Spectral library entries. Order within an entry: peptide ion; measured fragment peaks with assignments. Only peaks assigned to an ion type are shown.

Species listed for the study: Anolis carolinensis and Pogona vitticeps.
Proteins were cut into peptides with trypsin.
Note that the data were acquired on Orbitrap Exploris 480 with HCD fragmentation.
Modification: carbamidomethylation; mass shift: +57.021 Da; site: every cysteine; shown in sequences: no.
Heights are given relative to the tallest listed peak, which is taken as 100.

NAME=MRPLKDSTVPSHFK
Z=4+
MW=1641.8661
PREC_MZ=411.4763
  110.072,47 = immonium H
  120.081,8 = immonium F
  129.103,97 = y1-H2O
  147.114,15 = y1
  175.072,8 = int DS-CO
  203.068,9 = int DS
  225.099,14 = int SH
  257.142,8 = int HF-CO
  271.124,41 = b2-NH3
  285.135,15 = int HF
  288.149,37 = b2
  294.184,22 = y2
  299.161,8 = y5-H2O^2
  304.141,10 = int PSH-H2O
  308.167,48 = y5^2
  322.152,18 = int PSH
  362.200,8 = b6-H2O^2
  371.212,23 = b6^2
  372.167,10 = int SHF
  414.726,10 = b7^2
  431.242,34 = y3
  456.246,18 = b8-H2O^2
  465.248,15 = b8^2
  469.221,15 = int PSHF
  470.291,40 = a4
  498.290,37 = b4
  518.273,31 = y4
  597.324,14 = y5-H2O
  615.328,100 = y5
  626.381,15 = b5
  741.409,13 = b6
Reliability: 99%

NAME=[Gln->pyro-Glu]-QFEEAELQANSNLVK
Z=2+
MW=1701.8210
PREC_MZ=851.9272
  120.082,72 = immonium F
  129.103,100 = y1-H2O
  130.087,22 = y1-NH3
  147.114,59 = y1
  231.116,30 = a2
  312.120,25 = int EEA-H2O
  330.132,32 = int EEA
  388.152,64 = b3
  517.191,88 = b4
  588.234,86 = b5
  674.377,46 = y6
  717.271,33 = b6
  745.427,96 = y7
  843.403,32 = precursor-NH3^2
  856.450,48 = y8-NH3
  873.473,77 = y8
  986.571,82 = y9
  1115.612,47 = y10
  1186.642,40 = y11
Reliability: 99%